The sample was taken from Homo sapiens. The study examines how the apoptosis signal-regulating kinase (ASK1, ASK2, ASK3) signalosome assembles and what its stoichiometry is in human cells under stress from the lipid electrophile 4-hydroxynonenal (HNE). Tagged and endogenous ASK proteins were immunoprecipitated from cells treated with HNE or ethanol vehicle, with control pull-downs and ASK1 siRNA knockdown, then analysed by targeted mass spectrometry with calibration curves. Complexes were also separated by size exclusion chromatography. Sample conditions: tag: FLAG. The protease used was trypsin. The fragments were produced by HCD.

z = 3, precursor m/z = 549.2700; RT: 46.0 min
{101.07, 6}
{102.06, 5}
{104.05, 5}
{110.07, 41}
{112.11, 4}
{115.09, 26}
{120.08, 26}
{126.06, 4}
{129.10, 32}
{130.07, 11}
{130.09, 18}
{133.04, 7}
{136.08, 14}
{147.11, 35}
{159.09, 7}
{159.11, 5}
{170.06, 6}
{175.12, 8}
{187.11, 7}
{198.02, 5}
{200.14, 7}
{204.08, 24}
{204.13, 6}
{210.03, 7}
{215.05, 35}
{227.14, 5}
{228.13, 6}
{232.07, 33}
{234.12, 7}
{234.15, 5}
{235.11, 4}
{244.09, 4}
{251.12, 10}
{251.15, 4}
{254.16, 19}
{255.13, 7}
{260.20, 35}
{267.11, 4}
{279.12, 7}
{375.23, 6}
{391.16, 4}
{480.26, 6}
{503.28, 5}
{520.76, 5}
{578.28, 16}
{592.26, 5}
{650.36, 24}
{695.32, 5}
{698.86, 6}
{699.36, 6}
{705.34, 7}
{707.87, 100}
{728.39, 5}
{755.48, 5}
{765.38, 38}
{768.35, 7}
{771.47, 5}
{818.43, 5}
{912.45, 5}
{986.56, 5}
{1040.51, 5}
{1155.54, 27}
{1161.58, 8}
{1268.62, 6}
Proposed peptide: AC[Carbamidomethyl]PRPEGLN[Deamidated]FQDLK
Posterior probability: 0.99
Chemical formula: C71H112N20O23S
Theoretical neutral mass: 1644.7930 Da
Share of listed intensity explained: 56%
Protein: Replication protein A 32 kDa subunit (RPA2, P15927)
Peak assignments: y12^2+ = 707.87 | y6 = 765.38 | y1 = 147.11 | y2 = 260.20 | b2 = 232.07 | y1-H2O = 129.10 | immonium F = 120.08 | a2 = 204.08 | y5 = 650.36 | PR internal = 254.16 | y1-NH3 = 130.09 | y10 = 1161.58 | immonium C(cam) = 133.04 | b7 = 768.35 | PRPE internal = 480.26 | immonium Q = 101.07 | y12-H2O^2+ M+1 = 699.36 | y12-H2O^2+ = 698.86 | y3 = 375.23 | y4 = 503.28 | immonium E = 102.06 | QD internal = 244.09 | N[Deamidated]FQ internal = 391.16